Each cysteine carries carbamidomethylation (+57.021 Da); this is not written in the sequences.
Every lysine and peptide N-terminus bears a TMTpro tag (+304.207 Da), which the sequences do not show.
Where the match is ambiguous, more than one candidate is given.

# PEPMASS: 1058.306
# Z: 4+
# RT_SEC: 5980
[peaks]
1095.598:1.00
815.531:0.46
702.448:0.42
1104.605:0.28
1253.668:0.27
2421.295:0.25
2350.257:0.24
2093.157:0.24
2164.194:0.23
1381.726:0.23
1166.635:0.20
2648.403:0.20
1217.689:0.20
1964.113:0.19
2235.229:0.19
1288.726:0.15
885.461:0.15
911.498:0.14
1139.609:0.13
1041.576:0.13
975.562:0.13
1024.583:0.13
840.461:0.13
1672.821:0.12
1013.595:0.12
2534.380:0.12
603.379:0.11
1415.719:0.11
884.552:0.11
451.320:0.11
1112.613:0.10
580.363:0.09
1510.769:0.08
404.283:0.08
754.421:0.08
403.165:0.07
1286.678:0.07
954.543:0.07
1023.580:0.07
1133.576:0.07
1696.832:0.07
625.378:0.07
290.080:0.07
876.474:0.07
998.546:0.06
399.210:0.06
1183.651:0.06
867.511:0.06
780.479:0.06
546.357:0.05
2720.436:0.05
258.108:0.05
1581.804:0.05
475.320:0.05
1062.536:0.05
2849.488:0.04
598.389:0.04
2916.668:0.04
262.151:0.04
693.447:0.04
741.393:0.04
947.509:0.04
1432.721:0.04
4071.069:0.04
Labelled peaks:
262.151,y2
399.210,y3
625.378,y5
754.421,y6
885.461,y7
998.546,y8
1095.598,y9
1166.635,y10
1253.668,y11
1381.726,y13
1510.769,y14
1581.804,y15
1696.832,y16
404.283,b1
475.320,b2
546.357,b3
603.379,b4
702.448,b5
815.531,b6
975.562,b7
1104.605,b8
1217.689,b9
1288.726,b10
1964.113,b13
2093.157,b14
2164.194,b15
2235.229,b16
2350.257,b17
2421.295,b18
2534.380,b19
2720.436,b21
2849.488,b22
258.108,internal-AAD
290.080,internal-CE
403.165,internal-LCE
Peptide: VAAGVLCELAQDKEAADAIDAEGASAPLMELLHSR
Conf.: 0.99
Lower-ranked matches: none
Modifications: only the fixed ones
Molecular formula: C169[13C]14H303N45[15N]4O60S2
Share of listed intensity explained: 71%
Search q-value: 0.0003
From protein: Junction plakoglobin (Jup, Q6P0K8)
Observed mass: 4229.195 Da
Probably co-isolated: LCYVALDFEQEM(+15.99)ATAASSSSLEK (3+), giving y1 451.320, y2 580.363, y3 693.447, b3 741.393, y4 780.479, b4 840.461, y5 867.511, b5 911.498, y6 954.543, b6 1024.583, y7 1041.576, y8 1112.613, b7 1139.609, y9 1183.651, b8 1286.678, b9 1415.719, b11 1672.821

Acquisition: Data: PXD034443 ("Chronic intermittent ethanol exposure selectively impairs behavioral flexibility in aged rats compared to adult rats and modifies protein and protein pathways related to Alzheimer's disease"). The sample material stems from Rattus norvegicus. The sample: material: hippocampus; time: aged (70 weeks old at start); tmt mix: ethanol gavage and water gavage rats; fraction: 2. Proteins were cut into peptides with trypsin. Spectrometer: Q Exactive HF.